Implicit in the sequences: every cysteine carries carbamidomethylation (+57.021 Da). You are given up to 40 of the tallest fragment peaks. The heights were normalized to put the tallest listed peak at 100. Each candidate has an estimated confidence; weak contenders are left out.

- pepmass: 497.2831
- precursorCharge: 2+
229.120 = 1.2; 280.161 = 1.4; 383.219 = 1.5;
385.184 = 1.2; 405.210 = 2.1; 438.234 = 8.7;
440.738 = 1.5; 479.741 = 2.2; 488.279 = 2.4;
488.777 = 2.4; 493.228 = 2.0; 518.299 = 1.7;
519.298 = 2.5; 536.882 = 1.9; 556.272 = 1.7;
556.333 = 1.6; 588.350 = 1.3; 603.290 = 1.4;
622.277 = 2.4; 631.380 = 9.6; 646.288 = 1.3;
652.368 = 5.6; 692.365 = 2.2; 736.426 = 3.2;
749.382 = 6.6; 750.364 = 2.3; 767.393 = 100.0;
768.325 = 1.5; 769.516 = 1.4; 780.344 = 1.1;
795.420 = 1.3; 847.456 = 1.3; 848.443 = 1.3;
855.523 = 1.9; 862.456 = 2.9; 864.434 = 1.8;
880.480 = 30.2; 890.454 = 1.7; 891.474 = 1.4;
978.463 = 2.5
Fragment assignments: 229.120 [internal-ID] | 438.234 [y3] | 440.738 [y6++] | 488.279 [precursor-H2O++] | 488.777 [precursor-NH3++] | 493.228 [internal-DK[hydroxyisobutyryl]Y] | 556.333 [b4] | 652.368 [y4] | 749.382 [y5-H2O] | 750.364 [y5-NH3] | 767.393 [y5] | 847.456 [b6] | 862.456 [y6-H2O] | 880.480 [y6]
Call: LIDK[hydroxyisobutyryl]YQK
Probability: 90%
Modified residues: hydroxyisobutyrylation on K4
Elemental formula: C46H76N10O14
Calculated mass: 992.5542 Da
Matched intensity: 76%
Backbone bonds with an ion: 5 of 6
Source protein: SCY1-like protein 2 (Scyl2, Q8CFE4)
Protein positions: 70-76
Taxon: Mus musculus

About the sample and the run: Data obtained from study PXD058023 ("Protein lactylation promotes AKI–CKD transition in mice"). This one is from Mus musculus. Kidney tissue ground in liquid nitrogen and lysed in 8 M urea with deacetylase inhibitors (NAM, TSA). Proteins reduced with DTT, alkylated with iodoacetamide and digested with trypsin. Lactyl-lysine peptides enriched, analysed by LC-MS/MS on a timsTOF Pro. Experimental condition: material: kidney. The protease here was trypsin. Instrument = timsTOF Pro. Peaks come from MaxQuant's processed lists, in which most multiply charged fragments are given as 1+.